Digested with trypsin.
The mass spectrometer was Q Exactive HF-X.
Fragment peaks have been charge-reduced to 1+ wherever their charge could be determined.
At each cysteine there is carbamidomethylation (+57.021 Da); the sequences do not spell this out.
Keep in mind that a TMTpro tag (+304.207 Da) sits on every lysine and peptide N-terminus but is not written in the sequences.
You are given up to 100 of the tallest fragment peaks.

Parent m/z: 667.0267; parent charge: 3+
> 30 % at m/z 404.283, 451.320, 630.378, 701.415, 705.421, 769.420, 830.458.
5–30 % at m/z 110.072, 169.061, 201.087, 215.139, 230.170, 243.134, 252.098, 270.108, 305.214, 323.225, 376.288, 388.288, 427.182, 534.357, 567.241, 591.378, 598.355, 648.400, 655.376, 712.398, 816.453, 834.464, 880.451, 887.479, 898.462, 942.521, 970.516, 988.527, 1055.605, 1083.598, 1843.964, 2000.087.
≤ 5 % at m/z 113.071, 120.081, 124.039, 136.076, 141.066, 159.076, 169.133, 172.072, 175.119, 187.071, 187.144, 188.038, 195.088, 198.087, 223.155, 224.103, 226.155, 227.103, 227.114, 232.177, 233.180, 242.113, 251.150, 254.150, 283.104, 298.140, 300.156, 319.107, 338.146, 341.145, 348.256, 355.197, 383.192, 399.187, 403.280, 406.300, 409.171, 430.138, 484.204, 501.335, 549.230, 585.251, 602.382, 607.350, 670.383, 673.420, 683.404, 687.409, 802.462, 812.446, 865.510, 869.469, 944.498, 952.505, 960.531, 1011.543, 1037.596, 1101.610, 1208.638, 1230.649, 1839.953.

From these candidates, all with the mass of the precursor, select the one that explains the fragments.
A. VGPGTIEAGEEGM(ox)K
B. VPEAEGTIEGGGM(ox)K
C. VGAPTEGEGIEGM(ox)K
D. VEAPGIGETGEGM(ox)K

Pick B, VPEAEGTIEGGGM(ox)K. How many b and y ions does each candidate match? 4 for A, 16 for B, 4 for C and 5 for D.

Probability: 0.99
Fragment ions: {"int. GT-H2O": 141.066, "int. GT": 159.076, "int. EG-H2O": 169.061, "int. GGG": 172.072, "int. EG": 187.071, "int. TI-CO": 187.144, "int. EA": 201.087, "int. TI": 215.139, "int. PE": 227.103, "int. IE": 243.134, "int. PEA": 298.140, "int. IEG": 300.156, "cleaved tag": 305.214, "int. GGGM(ox)": 319.107, "a1": 376.288, "b1": 404.283, "int. PEAE": 427.182, "y1": 451.320, "int. PEAEG": 484.204, "b2": 501.335, "y2-CH4SO": 534.357, "int. PEAEGT": 585.251, "y3-CH4SO": 591.378, "y2": 598.355, "a3": 602.382, "b3": 630.378, "y4-CH4SO": 648.400, "y3": 655.376, "a4": 673.420, "b4-H2O": 683.404, "b4": 701.415, "y5-CH4SO": 705.421, "y4": 712.398, "y5": 769.420, "a5": 802.462, "b5-H2O": 812.446, "b5": 830.458, "y6-CH4SO": 834.464, "b6-H2O": 869.469, "y6-H2O": 880.451, "b6": 887.479, "y6": 898.462, "a7": 960.531, "b7-H2O": 970.516, "b7": 988.527, "y7": 1011.543, "b8-H2O": 1083.598, "b8": 1101.610, "b9": 1230.649}